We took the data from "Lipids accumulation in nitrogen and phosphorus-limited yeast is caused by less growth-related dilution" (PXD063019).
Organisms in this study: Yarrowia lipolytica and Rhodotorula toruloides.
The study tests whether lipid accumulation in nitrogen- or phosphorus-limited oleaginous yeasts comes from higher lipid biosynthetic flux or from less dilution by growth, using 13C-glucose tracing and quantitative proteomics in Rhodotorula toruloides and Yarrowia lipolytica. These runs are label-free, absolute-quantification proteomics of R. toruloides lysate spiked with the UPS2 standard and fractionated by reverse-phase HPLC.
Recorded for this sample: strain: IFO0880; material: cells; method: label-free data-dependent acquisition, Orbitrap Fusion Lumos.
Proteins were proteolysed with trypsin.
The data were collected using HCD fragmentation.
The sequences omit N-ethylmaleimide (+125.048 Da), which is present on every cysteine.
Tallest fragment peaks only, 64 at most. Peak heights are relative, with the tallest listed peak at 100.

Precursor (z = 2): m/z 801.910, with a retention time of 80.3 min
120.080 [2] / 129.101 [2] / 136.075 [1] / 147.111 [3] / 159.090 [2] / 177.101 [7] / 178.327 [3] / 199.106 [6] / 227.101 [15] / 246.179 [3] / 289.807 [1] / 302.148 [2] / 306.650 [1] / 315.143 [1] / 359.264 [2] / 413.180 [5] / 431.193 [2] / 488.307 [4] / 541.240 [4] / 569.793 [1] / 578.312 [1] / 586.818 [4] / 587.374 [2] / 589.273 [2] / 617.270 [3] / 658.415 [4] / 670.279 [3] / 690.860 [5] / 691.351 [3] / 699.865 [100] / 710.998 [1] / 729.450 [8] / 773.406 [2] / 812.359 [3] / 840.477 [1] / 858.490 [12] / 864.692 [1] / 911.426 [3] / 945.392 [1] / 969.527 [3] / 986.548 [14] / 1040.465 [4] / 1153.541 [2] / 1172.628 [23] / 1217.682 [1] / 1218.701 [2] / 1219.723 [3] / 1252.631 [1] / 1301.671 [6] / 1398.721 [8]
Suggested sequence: GFPEWQEAAVEIVK [99%]
Molecular formula: C75H111N17O22
Monoisotopic mass: 1601.8090 Da
Share of listed intensity explained: 89%
Neutral mass: 1601.805 Da
Order taken from the database: none
Marked peaks: 147.111 -> y1; 246.179 -> y2; 359.264 -> y3; 488.307 -> y4; 587.374 -> y5; 658.415 -> y6; 729.450 -> y7; 858.490 -> y8; 986.548 -> y9; 1172.628 -> y10; 586.818 -> y10^2; 1301.671 -> y11; 1398.721 -> y12; 699.865 -> y12^2; 773.406 -> y13^2; 302.148 -> b3; 431.193 -> b4; 617.270 -> b5; 129.101 -> y1-H2O; 840.477 -> y8-H2O; 969.527 -> y9-NH3; 690.860 -> y12-H2O^2; 691.351 -> y12-NH3^2; 413.180 -> b4-H2O; 177.101 -> a2; 589.273 -> a5; 199.106 -> int. PE-CO; 227.101 -> int. PE; 315.143 -> int. WQ; 541.240 -> int. PEWQ; 670.279 -> int. PEWQE; 120.080 -> imm(F); 159.090 -> imm(W)